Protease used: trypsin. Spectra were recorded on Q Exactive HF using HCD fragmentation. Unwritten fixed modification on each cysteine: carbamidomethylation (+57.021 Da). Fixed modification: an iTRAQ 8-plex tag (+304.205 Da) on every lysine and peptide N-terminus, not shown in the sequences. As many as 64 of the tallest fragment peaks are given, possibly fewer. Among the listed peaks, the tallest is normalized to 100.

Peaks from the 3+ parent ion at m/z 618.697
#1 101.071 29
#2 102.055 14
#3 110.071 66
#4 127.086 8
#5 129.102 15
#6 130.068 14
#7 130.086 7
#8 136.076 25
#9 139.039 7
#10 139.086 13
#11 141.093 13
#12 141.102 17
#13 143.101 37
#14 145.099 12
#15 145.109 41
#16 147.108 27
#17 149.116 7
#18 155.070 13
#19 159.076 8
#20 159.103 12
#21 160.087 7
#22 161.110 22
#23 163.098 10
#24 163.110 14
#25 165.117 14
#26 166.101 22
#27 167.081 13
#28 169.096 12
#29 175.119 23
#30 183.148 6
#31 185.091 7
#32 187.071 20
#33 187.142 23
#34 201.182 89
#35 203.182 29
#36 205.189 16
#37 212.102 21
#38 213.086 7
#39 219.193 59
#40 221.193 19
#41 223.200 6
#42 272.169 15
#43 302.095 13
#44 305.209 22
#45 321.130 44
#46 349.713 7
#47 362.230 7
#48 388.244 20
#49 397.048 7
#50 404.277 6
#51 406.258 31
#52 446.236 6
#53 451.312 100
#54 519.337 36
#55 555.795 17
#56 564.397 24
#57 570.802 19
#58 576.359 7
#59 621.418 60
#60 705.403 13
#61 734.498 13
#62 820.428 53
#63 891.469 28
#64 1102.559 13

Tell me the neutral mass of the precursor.
It comes to 1853.069 Da, via (m/z − 1.00728) × 3.

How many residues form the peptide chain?
Residue count: 12.

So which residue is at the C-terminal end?
Lysine, written K.

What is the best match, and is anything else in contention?
TIGEDAQTIGIK
ID confidence: secure, 99%

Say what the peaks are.
imm. Q	101.071
imm. E	102.055
internal GED	302.095
tag ion	305.209
b1+	406.258
y1+	451.312
b2+	519.337
y2+	564.397
b3+	576.359
y3+	621.418
b4+	705.403
y4+	734.498
b5+	820.428
b6+	891.469
b8-H2O+	1102.559